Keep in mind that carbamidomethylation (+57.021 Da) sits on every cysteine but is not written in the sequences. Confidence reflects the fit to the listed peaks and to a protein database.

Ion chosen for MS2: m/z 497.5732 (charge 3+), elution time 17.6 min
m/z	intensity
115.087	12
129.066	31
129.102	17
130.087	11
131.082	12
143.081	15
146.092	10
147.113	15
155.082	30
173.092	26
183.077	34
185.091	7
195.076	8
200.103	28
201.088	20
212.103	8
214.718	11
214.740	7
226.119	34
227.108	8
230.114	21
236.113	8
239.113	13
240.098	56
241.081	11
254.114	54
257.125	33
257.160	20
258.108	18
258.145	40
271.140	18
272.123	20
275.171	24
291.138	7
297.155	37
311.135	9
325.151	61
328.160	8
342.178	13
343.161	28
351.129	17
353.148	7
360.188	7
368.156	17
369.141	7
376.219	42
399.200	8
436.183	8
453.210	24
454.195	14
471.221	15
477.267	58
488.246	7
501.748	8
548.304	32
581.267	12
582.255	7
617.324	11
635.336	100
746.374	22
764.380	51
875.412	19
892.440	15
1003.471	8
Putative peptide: EAAAQQQESATTQK
Certainty: confident, 99%
Modifications: none | Elemental formula: C59H99N19O26 | Mass error: -2.1 ppm | Explained intensity: 77% | Backbone bonds with an ion: 12 of 13 | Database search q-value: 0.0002
Peaks accounted for: 147.113 is y1, 275.171 is y2, 376.219 is y3, 477.267 is y4, 548.304 is y5, 635.336 is y6, 764.380 is y7, 892.440 is y8, 201.088 is b2, 272.123 is b3, 343.161 is b4, 471.221 is b5, 129.102 is y1-H2O, 130.087 is y1-NH3, 257.160 is y2-H2O, 258.145 is y2-NH3, 617.324 is y6-H2O, 746.374 is y7-H2O, 875.412 is y8-NH3, 1003.471 is y9-NH3, 501.748 is y9-H2O^2, 183.077 is b2-H2O, 254.114 is b3-H2O, 325.151 is b4-H2O, 453.210 is b5-H2O, 454.195 is b5-NH3, 581.267 is b6-H2O, 582.255 is b6-NH3, 173.092 is a2, 115.087 is internal-AA-CO, 143.081 is internal-AA, 200.103 is internal-AQ, 212.103 is internal-TQ-H2O, 230.114 is internal-TQ, 240.098 is internal-QE-H2O, 257.125 is internal-QQ, 258.108 is internal-QE, 271.140 is internal-AAQ, 328.160 is internal-AQQ, 342.178 is internal-AAAQ, 399.200 is internal-AAQQ

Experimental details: Organisms in this study: Bos taurus and Mus musculus. Sample conditions: material: retina serial section; section number: 1. Proteins were cut into peptides with trypsin. Acquisition details: instrument Q Exactive HF, fragmentation HCD.